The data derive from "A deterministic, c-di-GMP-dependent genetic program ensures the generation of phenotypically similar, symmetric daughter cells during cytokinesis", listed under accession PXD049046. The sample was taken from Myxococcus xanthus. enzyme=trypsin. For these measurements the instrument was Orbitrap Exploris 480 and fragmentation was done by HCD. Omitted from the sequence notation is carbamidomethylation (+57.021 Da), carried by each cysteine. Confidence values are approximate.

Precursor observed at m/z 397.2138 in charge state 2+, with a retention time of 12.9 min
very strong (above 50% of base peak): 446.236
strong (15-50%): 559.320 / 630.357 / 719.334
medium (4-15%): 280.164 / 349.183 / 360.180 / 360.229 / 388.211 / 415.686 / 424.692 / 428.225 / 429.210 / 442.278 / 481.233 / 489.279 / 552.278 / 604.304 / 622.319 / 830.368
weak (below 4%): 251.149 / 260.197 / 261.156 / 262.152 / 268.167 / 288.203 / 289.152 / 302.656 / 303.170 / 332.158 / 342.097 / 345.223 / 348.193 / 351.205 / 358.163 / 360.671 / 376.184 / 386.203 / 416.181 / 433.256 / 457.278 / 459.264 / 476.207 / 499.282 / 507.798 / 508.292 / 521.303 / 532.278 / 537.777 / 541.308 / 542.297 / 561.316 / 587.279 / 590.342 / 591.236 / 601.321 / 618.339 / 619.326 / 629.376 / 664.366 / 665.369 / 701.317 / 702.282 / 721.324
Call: YALPSSR
Estimated probability: 0.99
Alternatives: n/a
Formula: C35H56N10O11 | Calculated mass: 792.4130 Da | Bond coverage: 5 of 6 | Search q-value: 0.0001 | From protein: ATP-dependent Clp protease proteolytic subunit 2 (clpP2, Q9X5N0) | Protein positions: 115-121 | Species: Myxococcus xanthus | Neutral mass: 792.413 Da | Order not shown by the fragments: S6-R7
Explained peaks: 262.152 -> y2 +SR; 349.183 -> y3 +S; 446.236 -> y4 +P; 559.320 -> y5 +L; 280.164 -> y5++; 630.357 -> y6 +A; 348.193 -> b3 +YAL; 532.278 -> b5 +PS; 332.158 -> y3-NH3; 428.225 -> y4-H2O; 429.210 -> y4-NH3; 541.308 -> y5-H2O; 542.297 -> y5-NH3; 388.211 -> parent-H2O++